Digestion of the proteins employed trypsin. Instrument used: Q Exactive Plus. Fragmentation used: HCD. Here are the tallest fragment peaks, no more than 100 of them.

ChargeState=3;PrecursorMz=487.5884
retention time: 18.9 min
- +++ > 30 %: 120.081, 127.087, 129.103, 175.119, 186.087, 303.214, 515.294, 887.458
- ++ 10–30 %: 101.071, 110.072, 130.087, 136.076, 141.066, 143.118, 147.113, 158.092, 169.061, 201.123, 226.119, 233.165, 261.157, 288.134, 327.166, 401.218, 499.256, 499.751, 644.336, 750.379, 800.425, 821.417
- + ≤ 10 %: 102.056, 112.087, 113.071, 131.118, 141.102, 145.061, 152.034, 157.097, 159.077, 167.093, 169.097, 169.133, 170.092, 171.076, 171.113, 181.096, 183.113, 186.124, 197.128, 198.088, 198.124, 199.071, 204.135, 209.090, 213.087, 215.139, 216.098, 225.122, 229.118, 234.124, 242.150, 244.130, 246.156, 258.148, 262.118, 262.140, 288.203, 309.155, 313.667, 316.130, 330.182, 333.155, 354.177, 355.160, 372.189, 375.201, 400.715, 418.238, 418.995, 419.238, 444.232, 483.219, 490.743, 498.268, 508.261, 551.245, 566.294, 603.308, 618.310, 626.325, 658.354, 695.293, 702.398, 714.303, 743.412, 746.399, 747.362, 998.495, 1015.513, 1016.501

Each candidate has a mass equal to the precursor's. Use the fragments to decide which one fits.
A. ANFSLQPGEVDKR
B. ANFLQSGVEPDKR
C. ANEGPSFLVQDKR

It's B: ANFLQSGVEPDKR. The matched b and y ions number 7 for A, 15 for B and 4 for C.

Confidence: very strong
Assigned peaks: 175.119 -> y1 | 303.214 -> y2 | 418.238 -> y3 | 515.294 -> y4 | 258.148 -> y4++ | 644.336 -> y5 | 743.412 -> y6 | 800.425 -> y7 | 400.715 -> y7++ | 887.458 -> y8 | 444.232 -> y8++ | 1015.513 -> y9 | 508.261 -> y9++ | 186.087 -> b2 | 333.155 -> b3 | 401.218 -> y3-NH3 | 498.268 -> y4-NH3 | 626.325 -> y5-H2O | 313.667 -> y5-H2O++ | 998.495 -> y9-NH3 | 499.256 -> y9-H2O++ | 499.751 -> y9-NH3++ | 169.061 -> b2-NH3 | 316.130 -> b3-NH3 | 158.092 -> a2 | 129.103 -> internal GV-CO | 145.061 -> internal SG | 157.097 -> internal GV | 198.088 -> internal QS-H2O | 201.123 -> internal VE-CO | 213.087 -> internal PD | 216.098 -> internal QS | 229.118 -> internal VE | 233.165 -> internal FL-CO | 234.124 -> internal NF-CO | 242.150 -> internal LQ | 244.130 -> internal DK | 261.157 -> internal FL | 262.118 -> internal NF | 372.189 -> internal QSGV | 375.201 -> internal NFL | 101.071 -> Imm-Q | 102.056 -> Imm-E | 112.087 -> Imm-R-NH3 | 120.081 -> Imm-F